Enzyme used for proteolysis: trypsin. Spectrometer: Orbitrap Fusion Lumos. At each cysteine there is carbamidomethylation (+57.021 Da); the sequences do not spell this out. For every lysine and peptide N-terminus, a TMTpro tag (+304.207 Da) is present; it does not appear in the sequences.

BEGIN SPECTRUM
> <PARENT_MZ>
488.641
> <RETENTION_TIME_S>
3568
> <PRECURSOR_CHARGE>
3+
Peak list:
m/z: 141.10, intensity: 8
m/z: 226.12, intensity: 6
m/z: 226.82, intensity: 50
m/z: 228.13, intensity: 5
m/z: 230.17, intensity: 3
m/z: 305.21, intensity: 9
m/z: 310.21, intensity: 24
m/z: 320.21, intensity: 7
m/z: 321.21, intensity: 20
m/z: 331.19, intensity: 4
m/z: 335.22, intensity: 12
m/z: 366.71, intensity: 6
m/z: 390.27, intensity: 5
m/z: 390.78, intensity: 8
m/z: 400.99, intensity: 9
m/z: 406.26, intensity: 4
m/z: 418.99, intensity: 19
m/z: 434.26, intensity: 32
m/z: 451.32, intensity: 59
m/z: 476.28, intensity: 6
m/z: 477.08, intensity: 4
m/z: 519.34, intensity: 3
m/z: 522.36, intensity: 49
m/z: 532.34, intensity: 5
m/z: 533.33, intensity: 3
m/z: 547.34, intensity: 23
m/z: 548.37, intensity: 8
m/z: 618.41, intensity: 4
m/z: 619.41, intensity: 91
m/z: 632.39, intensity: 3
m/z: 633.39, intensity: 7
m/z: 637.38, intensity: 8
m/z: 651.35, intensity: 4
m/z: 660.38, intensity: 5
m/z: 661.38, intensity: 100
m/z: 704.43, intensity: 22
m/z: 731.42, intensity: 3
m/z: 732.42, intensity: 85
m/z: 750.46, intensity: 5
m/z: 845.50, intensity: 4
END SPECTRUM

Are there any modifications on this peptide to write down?
No reportable modification.

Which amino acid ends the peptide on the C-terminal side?
Lysine (K)

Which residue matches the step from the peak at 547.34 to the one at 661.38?
The distance between the peaks is 114.04, which fits the residue mass of asparagine (N), 114.04.

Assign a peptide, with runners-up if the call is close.
ELNAIPAK
P(correct): 99%
Runners-up: none in contention

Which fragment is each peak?
661.38,b3
619.41,y3
732.42,b4
451.32,y1
522.36,y2
434.26,b1
310.21,y3++
547.34,b2
704.43,a4
305.21,whole tag
633.39,a3
228.13,internal-LN
845.50,b5
406.26,a1
519.34,a2

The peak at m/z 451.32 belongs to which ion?
The ion observed at m/z 451.32 is y1. It represents the last residue (K), charge 1+.

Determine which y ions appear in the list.
y1, y2 and y3.

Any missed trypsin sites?
Missed sites: 0.

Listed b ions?
b1, b2, b3, b4 and b5.